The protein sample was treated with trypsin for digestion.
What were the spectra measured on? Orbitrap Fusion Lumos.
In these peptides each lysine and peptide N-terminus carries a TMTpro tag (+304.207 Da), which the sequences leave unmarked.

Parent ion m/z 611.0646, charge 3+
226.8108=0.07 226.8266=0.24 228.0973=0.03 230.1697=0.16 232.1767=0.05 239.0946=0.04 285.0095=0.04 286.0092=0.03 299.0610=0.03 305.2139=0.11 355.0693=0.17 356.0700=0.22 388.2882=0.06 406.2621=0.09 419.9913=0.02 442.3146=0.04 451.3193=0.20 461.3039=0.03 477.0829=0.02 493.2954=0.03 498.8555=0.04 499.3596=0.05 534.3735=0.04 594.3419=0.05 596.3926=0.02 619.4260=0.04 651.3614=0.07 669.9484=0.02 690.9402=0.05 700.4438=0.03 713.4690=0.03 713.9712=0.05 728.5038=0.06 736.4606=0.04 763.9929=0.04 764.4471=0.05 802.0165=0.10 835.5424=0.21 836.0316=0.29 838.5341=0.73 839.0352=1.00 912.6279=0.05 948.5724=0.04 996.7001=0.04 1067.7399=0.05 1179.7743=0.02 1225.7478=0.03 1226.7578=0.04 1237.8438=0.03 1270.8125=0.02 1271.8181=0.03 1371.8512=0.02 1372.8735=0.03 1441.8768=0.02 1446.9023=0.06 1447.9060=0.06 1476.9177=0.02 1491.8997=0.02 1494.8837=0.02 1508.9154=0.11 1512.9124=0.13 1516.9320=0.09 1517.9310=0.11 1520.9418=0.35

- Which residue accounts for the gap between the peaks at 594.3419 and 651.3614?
  Gap: 57.0195 | Match: glycine (G) | Residue mass: 57.0215

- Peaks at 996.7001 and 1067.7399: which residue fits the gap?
  gap=71.0398; residue=alanine (A); residue mass=71.0371

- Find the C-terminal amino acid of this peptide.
  K = lysine.

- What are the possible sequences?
  TSTGLALKK
Estimated probability: 99%

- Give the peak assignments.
  y1 451.3193
whole tag 305.2139
b1 406.2621
b4 651.3614
y8++ isotope 713.9712
b5 764.4471
b3 594.3419
y4 1067.7399
b8++ 690.9402
y3++ isotope 499.3596
b7 948.5724
y3++ 498.8555
y2++ 442.3146
y6++ 619.4260
y3 996.7001
y4++ 534.3735
y8++ 713.4690
y6 1237.8438
b2 493.2954
y7++ 669.9484